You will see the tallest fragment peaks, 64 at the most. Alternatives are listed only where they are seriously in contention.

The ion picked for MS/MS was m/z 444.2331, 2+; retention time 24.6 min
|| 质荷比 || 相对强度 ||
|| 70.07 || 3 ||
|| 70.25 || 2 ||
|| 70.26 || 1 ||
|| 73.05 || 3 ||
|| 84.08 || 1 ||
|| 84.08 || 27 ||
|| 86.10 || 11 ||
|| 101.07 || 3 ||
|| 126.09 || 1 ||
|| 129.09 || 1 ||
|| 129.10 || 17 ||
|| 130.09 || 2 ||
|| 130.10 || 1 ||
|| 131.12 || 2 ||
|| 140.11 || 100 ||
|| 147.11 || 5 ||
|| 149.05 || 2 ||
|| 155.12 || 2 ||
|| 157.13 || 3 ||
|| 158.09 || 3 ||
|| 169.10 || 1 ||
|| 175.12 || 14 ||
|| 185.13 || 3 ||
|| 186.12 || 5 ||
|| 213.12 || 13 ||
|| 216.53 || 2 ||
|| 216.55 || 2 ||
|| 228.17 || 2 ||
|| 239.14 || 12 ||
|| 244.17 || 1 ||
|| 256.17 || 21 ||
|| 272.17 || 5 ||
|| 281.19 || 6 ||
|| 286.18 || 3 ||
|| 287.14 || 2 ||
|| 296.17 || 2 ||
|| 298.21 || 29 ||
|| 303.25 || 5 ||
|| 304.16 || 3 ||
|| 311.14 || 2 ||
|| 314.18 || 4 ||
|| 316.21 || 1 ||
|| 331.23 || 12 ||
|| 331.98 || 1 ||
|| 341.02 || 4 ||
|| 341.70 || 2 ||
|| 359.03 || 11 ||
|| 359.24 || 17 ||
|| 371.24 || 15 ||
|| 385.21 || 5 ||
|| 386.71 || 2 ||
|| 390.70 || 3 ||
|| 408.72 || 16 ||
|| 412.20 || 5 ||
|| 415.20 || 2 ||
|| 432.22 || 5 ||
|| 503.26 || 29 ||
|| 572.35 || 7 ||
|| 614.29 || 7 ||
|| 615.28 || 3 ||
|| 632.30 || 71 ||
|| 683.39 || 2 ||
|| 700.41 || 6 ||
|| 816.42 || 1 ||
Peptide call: AK[+56.0262]EAQER
Est. probability: 90%
Next best: none in contention
Mods: propionylation on K2; Mass error: +0.9 ppm; Intensity explained: 35%; Bonds covered: 6 of 6; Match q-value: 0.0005; Protein: Leucine-rich repeat-containing protein 59 (LRRC59, Q96AG4); Residues: 179-185; Precursor neutral mass: 886.452 Da
Annotated peaks:
101.07: imm. Q
158.09: y1-NH3
175.12: y1
228.17: a2
239.14: b2-NH3
256.17: b2
287.14: y2-NH3
304.16: y2
385.21: b3
408.72: y6^2
415.20: y3-NH3
432.22: y3
503.26: y4
614.29: y5-H2O
632.30: y5
816.42: y6

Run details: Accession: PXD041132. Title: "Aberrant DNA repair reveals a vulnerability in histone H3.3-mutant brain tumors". The analysed material came from Homo sapiens. Sample details: strain: U2OS; material: cells (histone gel bands from total extract). The sample was digested using trypsin. The mass spectrometer used was Q Exactive HF, with HCD as the fragmentation method.